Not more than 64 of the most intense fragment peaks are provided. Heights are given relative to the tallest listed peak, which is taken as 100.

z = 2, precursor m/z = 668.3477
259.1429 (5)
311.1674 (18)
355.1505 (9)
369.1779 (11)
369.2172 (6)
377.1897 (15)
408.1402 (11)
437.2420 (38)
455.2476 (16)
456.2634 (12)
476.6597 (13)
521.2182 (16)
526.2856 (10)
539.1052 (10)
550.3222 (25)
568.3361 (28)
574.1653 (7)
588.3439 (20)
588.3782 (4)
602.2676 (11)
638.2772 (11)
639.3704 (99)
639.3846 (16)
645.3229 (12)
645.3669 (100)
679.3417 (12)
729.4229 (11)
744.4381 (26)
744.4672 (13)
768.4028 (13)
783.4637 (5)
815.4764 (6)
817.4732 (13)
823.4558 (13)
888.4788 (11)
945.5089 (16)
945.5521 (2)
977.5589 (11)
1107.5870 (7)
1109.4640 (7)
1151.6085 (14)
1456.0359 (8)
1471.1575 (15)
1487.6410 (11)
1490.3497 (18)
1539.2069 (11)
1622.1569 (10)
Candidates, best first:
1. LDYEAVGGATLAR: 90%
PTMs: none
Molecular formula: C58H94N16O20
Calculated mass: 1334.6830 Da
Share of listed intensity explained: 24%
Bonds covered: 5 of 12
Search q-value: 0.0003
Observed mass: 1334.681 Da
Ion assignments:
259.1429 (5) none
311.1674 (18) none
355.1505 (9) none
369.1779 (11) none
369.2172 (6) none
377.1897 (15) none
408.1402 (11) internal-DYE
437.2420 (38) none
455.2476 (16) none
456.2634 (12) none
476.6597 (13) none
521.2182 (16) b4
526.2856 (10) none
539.1052 (10) none
550.3222 (25) none
568.3361 (28) none
574.1653 (7) none
588.3439 (20) y6
588.3782 (4) none
602.2676 (11) none
638.2772 (11) none
639.3704 (99) none
639.3846 (16) none
645.3229 (12) none
645.3669 (100) y7
679.3417 (12) none
729.4229 (11) none
744.4381 (26) y8
744.4672 (13) none
768.4028 (13) none
783.4637 (5) none
815.4764 (6) y9
817.4732 (13) none
823.4558 (13) none
888.4788 (11) none
945.5089 (16) none
945.5521 (2) none
977.5589 (11) none
1107.5870 (7) y11
1109.4640 (7) none
1151.6085 (14) none
1456.0359 (8) none
1471.1575 (15) none
1487.6410 (11) none
1490.3497 (18) none
1539.2069 (11) none
1622.1569 (10) none

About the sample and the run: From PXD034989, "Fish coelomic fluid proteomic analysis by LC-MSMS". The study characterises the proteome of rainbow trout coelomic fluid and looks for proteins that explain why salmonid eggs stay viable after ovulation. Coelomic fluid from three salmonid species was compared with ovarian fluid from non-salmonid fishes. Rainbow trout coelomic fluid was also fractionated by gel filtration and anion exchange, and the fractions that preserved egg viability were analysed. The protein sample was treated with trypsin for digestion. Measured on timsTOF Pro.